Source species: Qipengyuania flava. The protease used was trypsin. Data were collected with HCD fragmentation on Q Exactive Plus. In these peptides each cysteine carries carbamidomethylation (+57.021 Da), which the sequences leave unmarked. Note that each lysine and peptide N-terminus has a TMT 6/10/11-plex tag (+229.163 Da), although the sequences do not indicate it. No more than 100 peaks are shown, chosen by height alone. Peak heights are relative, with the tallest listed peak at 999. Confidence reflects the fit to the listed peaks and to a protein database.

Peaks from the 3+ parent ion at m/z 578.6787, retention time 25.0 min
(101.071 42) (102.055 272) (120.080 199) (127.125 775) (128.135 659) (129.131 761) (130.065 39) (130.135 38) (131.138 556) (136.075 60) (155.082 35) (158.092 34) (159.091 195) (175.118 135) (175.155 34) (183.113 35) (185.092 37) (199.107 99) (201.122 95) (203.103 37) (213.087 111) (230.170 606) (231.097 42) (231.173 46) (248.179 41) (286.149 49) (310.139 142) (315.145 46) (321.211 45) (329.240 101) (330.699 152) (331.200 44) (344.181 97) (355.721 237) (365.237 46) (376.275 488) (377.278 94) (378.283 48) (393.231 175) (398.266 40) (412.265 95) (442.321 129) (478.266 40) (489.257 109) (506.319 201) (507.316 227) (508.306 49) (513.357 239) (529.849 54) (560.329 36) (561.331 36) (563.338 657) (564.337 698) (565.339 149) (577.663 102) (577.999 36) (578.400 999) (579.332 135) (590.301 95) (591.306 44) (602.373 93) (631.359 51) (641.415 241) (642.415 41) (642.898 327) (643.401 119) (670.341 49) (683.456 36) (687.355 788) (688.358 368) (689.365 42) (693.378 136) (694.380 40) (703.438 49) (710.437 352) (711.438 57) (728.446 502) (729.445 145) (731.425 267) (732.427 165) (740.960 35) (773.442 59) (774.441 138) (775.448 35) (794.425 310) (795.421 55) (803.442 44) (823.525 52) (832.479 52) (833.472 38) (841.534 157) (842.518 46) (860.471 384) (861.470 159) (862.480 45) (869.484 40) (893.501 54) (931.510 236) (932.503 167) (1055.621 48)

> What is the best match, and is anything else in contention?
VLAQSIVTEGMK
Posterior probability: 0.99

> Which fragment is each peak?
y1 376.275, y2 507.316, y3 564.337, y4 693.378, y5 794.425, y6 893.501, b1 329.240, b2 442.321, b3 513.357, b4 641.415, b5 728.446, b6 841.534, b5-H2O 710.437, b6-H2O 823.525, immonium Q 101.071, immonium E 102.055, intact tag 230.170, tag reporter 127.125, tag reporter 128.135, tag reporter 129.131, tag reporter 130.135, tag reporter 131.138, intact tag M+1 231.173, y1 M+1 377.278, y1 M+2 378.283, y3 M+1 565.339, b4 M+1 642.415, y4 M+1 694.380, b5-H2O M+1 711.438, b5 M+1 729.445

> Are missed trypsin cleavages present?
No missed cleavages.

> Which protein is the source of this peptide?
Chaperonin GroEL (groL2, A0A3T1CE91), residues 94 to 105 (shared; other genes: 1).

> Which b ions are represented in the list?
b1, b2, b3, b4, b5 and b6.

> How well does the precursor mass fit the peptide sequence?
Since the calculated m/z is 578.6794, the error works out to -1.2 ppm.